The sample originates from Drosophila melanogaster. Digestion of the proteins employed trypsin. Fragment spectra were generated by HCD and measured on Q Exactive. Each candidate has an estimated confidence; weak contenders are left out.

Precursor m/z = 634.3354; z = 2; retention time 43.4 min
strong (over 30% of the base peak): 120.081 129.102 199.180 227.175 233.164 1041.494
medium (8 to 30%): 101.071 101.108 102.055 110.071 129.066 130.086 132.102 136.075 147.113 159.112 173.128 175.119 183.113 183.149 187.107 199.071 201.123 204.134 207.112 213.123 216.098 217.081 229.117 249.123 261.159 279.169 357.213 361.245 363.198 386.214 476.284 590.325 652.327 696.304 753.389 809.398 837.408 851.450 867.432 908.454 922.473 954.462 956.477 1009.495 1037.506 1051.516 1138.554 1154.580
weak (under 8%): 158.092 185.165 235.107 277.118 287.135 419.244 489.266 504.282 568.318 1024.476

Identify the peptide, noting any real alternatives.
LLSSNYNLTSR - confident

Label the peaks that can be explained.
y1 175.119
y3 363.198
y4 476.284
y5 590.325
y6 753.389
y7 867.432
y8 954.462
y9 1041.494
y10 1154.580
b2 227.175
y1-NH3 158.092
y9-NH3 1024.476
a2 199.180
imm. Y 136.075